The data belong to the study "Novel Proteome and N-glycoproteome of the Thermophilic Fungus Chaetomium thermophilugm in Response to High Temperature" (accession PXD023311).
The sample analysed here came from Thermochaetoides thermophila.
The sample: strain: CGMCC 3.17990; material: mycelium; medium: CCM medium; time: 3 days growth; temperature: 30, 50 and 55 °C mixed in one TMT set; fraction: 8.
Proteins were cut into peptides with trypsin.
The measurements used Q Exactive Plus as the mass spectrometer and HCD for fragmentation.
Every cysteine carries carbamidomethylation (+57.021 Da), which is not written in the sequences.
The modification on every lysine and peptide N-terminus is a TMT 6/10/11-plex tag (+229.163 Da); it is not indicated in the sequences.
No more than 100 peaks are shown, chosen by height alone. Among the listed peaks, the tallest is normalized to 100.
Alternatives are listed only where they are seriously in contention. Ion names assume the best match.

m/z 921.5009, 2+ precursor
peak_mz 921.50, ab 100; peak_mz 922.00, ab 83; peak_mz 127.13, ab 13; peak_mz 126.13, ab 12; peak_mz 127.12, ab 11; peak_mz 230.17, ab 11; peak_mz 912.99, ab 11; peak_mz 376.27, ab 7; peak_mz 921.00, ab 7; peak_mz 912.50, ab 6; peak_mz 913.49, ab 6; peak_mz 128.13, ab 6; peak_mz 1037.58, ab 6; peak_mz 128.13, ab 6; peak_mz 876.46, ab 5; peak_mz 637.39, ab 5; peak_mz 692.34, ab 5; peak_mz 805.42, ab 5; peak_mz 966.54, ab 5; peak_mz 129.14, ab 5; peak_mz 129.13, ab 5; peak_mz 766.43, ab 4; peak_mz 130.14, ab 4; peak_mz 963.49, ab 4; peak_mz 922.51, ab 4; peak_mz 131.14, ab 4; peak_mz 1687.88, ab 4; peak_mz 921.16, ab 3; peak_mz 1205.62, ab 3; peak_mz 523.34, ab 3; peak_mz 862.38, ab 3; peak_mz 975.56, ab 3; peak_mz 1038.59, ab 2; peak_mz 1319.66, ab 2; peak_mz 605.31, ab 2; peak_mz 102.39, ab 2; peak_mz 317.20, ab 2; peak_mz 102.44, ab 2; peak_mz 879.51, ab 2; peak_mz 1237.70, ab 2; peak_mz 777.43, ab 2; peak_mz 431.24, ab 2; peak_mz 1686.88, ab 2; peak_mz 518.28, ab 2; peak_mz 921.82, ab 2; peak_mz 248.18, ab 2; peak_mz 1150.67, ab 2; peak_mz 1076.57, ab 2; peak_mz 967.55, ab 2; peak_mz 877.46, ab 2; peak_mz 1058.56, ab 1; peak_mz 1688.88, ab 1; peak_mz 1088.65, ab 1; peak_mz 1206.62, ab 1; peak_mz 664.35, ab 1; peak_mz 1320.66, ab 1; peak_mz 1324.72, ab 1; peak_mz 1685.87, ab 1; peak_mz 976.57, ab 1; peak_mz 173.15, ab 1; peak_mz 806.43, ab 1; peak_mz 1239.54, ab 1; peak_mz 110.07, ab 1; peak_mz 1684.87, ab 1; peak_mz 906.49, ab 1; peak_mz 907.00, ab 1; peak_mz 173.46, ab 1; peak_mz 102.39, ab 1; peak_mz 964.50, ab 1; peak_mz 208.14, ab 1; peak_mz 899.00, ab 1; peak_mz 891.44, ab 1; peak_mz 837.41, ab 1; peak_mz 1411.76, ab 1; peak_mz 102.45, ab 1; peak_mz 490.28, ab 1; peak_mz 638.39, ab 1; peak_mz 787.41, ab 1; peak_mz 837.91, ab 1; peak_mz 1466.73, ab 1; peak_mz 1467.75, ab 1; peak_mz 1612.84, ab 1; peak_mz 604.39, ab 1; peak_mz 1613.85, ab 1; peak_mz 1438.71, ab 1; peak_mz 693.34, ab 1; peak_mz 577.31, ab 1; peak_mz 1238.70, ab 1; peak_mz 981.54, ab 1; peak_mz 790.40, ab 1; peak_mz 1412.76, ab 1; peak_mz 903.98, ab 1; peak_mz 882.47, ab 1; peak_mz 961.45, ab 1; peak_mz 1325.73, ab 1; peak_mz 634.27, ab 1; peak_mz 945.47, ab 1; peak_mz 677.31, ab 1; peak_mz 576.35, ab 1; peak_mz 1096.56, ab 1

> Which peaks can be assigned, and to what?
mz,ion
921.50,prec^2
922.00,prec^2+i
127.13,tag reporter
126.13,tag reporter
127.12,tag reporter
230.17,cleaved tag
912.99,prec-NH3^2
376.27,y1
912.50,prec-H2O^2
913.49,prec-NH3^2+i
128.13,tag reporter
1037.58,y7
128.13,tag reporter
876.46,b7
637.39,y3
692.34,b5
805.42,b6
966.54,y6
129.14,tag reporter
129.13,tag reporter
766.43,y4
130.14,tag reporter
963.49,b8
922.51,prec^2+2i
131.14,tag reporter
1205.62,b10
523.34,y2
1038.59,y7+i
1319.66,b11
605.31,b4
317.20,b1
879.51,y5
1237.70,y9
777.43,a6
431.24,b2
518.28,b3
1150.67,y8
1076.57,b9
967.55,y6+i
877.46,b7+i
1058.56,b9-H2O
1206.62,b10+i
664.35,a5
1320.66,b11+i
1324.72,y10
806.43,b6+i
964.50,b8+i
1411.76,y11
490.28,a3
638.39,y3+i
787.41,b6-H2O
1466.73,b12
1467.75,b12+i
693.34,b5+i
577.31,a4
1238.70,y9+i
1412.76,y11+i
1325.73,y10+i
945.47,b8-H2O

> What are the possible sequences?
SNSSSIASLENFK
Estimated probability: 0.99

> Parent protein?
Hyaluronan/mRNA-binding protein domain-containing protein (CTHT_0063180, G0SEB7, Chaetomium thermophilum), residues 157 to 169.

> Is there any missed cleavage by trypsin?
No site was missed.

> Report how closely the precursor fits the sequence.
The error is -3.5 ppm, given a calculated m/z of 921.5041.